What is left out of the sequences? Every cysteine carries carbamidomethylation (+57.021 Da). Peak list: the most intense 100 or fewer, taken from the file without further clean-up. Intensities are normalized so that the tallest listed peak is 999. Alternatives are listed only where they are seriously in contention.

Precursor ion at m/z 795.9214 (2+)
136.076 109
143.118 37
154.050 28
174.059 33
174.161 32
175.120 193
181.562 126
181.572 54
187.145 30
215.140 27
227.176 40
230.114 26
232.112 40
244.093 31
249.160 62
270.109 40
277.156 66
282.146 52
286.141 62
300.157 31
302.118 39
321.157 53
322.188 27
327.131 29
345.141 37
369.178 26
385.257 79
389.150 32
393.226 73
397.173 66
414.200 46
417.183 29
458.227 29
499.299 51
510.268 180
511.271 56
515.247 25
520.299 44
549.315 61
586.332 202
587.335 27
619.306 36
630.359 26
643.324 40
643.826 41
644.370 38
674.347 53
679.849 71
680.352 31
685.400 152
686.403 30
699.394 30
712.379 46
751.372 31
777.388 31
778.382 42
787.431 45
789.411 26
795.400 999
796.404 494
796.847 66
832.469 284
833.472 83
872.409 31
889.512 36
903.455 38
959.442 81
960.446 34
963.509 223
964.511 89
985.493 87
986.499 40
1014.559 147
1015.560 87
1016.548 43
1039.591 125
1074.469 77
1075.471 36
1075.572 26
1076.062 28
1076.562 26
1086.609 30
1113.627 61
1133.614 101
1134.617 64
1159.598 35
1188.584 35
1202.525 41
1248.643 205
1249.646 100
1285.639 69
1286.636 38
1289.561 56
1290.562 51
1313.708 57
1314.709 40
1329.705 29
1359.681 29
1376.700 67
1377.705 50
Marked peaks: y1 at 175.12 | y3 at 385.26 | y4 at 499.30 | y5 at 586.33 | y6 at 685.40 | y7 at 832.47 | y8 at 963.51 | y9 at 1133.61 | y10 at 1248.64 | y11 at 1376.70 | b2 at 215.14 | b4 at 458.23 | y11-17 at 1359.68 | y11-18(2+) at 679.85 | b10-18 at 1188.58 | a2 at 187.15 | int TQD-18 at 327.13 | int TQD at 345.14 | int QDK(+42.01) at 414.20 | int DK(+42.01)M at 417.18 | int TQDK(+42.01) at 515.25 | imm(K(ac)) at 143.12 | y5 iso1 at 587.34 | y11-18(2+) iso1 at 680.35 | y6 iso1 at 686.40 | y7 iso1 at 833.47 | y8 iso1 at 964.51 | y9 iso1 at 1134.62 | y10 iso1 at 1249.65 | y11 iso1 at 1377.71
Candidate sequences:
* ITQDK(+42.01)MFVSNPIR, probability 0.99
Modifications: acetylation on K5
Calculated monoisotopic mass: 1589.8236 Da
Precursor mass error: +2.9 ppm
Intensity explained: 33%
Bond coverage: 10 of 12
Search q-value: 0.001
Species: Saccharomyces cerevisiae

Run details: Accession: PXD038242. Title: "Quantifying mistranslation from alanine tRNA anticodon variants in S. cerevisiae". Organism: Saccharomyces cerevisiae. The sample: material: cells; medium: medium lacking leucine and uracil. Cleaved with trypsin. Spectra from Orbitrap Eclipse, fragmentation method HCD.